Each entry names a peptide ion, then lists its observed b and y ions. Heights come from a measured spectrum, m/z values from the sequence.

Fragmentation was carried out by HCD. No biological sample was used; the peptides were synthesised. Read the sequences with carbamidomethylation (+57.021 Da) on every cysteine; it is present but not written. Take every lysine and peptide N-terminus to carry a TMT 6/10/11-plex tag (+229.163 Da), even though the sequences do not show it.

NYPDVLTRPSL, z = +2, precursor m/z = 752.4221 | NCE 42
219.13 9 y2
316.19 26 y3
344.21 100 b1
472.29 7 y4
507.28 47 b2
573.34 9 y5
594.83 10 b8++
604.33 3 b3
686.42 8 y6
686.87 3 b10++
719.36 81 b4
785.49 52 y7
818.42 33 b5
900.51 5 y8
931.51 11 b6
997.57 27 y9
1032.56 5 b7
1160.63 8 y10

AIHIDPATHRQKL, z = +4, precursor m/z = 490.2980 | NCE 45
276.18 17 b3++
301.21 66 b1
387.26 2 y4++
390.23 10 b5++
414.29 100 b2
438.76 2 b6++
455.79 5 y5++
489.36 5 y2
506.32 8 y6++
541.84 10 y7++
551.35 31 b3
590.36 49 y8++
617.42 7 y3
647.88 4 y9++
779.46 2 b5

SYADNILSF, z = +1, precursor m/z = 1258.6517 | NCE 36
317.20 25 b1
480.27 24 b2
551.30 15 b3
666.33 100 b4
779.39 2 y7
780.37 93 b5
893.46 21 b6
1006.54 6 b7
1093.57 2 b8

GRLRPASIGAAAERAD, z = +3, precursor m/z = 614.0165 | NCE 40
134.04 25 y1
205.08 19 y2
222.15 12 b2++
356.74 19 b4++
361.18 53 y3
443.29 8 b2
561.26 18 y5
569.36 11 b9++
604.87 26 b10++
640.39 52 b11++
642.84 11 y13++
675.91 49 b12++
703.34 23 y7
740.43 76 b13++
760.36 100 y8
777.43 12 y15++
873.44 19 y9
960.47 21 y10
1128.56 51 y12

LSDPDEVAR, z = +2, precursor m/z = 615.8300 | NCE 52
175.12 100 y1
246.16 15 y2
343.25 27 b1
345.22 24 y3
430.29 19 b2
474.27 46 y4
545.31 100 b3
589.29 5 y5
642.37 2 b4
686.35 38 y6
757.39 31 b5
886.44 3 b6

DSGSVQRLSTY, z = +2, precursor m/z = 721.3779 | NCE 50
182.08 33 y1
283.13 13 y2
345.20 62 b1
432.23 20 b2
480.26 4 b7++
489.25 36 b3
549.28 8 y10++
576.28 100 b4
639.35 3 y5
675.35 23 b5
767.40 1 y6
803.41 11 b6
866.47 1 y7
1010.53 1 y9
1097.56 6 y10

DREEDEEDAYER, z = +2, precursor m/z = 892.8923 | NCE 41
175.12 76 y1
304.16 4 y2
345.20 14 b1
467.22 3 y3
501.30 3 b2
538.26 100 y4
624.26 50 b8++
653.29 14 y5
659.78 12 b9++
720.80 24 y11++
759.38 10 b4
782.33 6 y6
805.84 6 b11++
874.41 42 b5
911.37 30 y7
1026.40 6 y8
1132.50 5 b7
1155.44 3 y9
1247.52 28 b8
1284.49 6 y10
1318.56 5 b9
1610.67 4 b11